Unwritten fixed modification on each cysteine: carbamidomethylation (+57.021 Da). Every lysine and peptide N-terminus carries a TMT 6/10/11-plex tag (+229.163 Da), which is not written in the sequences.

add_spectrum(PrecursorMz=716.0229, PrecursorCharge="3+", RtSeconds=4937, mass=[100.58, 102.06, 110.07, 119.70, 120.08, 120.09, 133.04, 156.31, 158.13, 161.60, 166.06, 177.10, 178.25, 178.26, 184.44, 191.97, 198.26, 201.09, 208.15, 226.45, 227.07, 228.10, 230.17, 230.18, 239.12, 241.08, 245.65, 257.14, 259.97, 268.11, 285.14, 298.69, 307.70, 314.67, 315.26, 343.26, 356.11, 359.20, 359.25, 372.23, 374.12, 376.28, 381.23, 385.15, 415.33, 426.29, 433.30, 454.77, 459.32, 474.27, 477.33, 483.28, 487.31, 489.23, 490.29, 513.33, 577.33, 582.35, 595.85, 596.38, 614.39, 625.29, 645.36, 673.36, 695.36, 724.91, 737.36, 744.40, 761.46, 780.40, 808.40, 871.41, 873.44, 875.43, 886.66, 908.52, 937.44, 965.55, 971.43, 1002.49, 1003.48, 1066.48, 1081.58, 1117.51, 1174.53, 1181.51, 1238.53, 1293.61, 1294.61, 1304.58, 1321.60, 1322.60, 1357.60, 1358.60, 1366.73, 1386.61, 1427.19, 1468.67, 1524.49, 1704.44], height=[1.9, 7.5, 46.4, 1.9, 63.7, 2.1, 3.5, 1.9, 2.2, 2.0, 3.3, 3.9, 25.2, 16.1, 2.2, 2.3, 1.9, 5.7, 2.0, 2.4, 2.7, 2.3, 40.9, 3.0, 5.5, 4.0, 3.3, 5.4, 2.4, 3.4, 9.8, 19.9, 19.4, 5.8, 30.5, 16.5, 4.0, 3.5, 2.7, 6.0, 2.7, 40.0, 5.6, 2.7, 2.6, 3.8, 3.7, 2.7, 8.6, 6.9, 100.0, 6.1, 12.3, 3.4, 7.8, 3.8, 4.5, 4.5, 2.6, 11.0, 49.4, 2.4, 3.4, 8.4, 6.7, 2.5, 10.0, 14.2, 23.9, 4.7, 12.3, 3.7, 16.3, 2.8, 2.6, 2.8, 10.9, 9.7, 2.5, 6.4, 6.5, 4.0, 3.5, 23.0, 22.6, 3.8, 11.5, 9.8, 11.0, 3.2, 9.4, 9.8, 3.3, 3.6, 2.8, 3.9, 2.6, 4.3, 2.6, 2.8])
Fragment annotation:
y1: 376.28
y2: 477.33
y3: 614.39
y3(2+): 307.70
y4: 761.46
y4(2+): 381.23
y5: 908.52
y5(2+): 454.77
y6: 965.55
y6(2+): 483.28
b1: 343.26
b2: 490.29
b3: 577.33
b4: 737.36
b5: 808.40
b6: 937.44
b7: 1066.48
b8: 1181.51
b9: 1238.53
y1-17: 359.25
y2-18: 459.32
y3-18: 596.38
y3-18(2+): 298.69
y4-18(2+): 372.23
y6-18(2+): 474.27
b2-64: 426.29
b3-64: 513.33
b4-64: 673.36
b5-64: 744.40
b6-64: 873.44
b7-64: 1002.49
b8-64: 1117.51
b9-64: 1174.53
b10-64: 1321.60
b11-64: 1468.67
a1: 315.26
a5: 780.40
internal AE: 201.09
internal HT: 239.12
internal FH-28: 257.14
internal FH: 285.14
internal EED-18: 356.11
internal EED: 374.12
internal GFFH: 489.23
E immonium: 102.06
H immonium: 110.07
F immonium: 120.08
C(cam) immonium: 133.04
intact tag: 230.17
b7-64+i: 1003.48
b10-64+i: 1322.60
Likeliest peptide: IM[+15.9949]SCAEEDGFFHTK
Assignment confidence: confident, 99%
Molecular formula: C88[13C]8H146N20[15N]2O29S2
Bond coverage: 13 of 13
From protein: Phosphoribulokinase/uridine kinase (Dhaf_3054, B8G016)
Position in protein: 73-86
Organism: Desulfitobacterium hafniense
Neutral mass: 2145.047 Da
Residues the ladder does not order: none

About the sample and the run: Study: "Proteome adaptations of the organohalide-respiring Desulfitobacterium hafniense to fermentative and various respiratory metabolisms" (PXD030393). Species sampled: Desulfitobacterium hafniense DCB-2. Experimental condition: strain: DCB-2; material: cells; extract: OFF-Gel peptide fraction; fraction: 03. Digestion: trypsin. How were the spectra acquired? On Orbitrap Fusion Lumos, using HCD.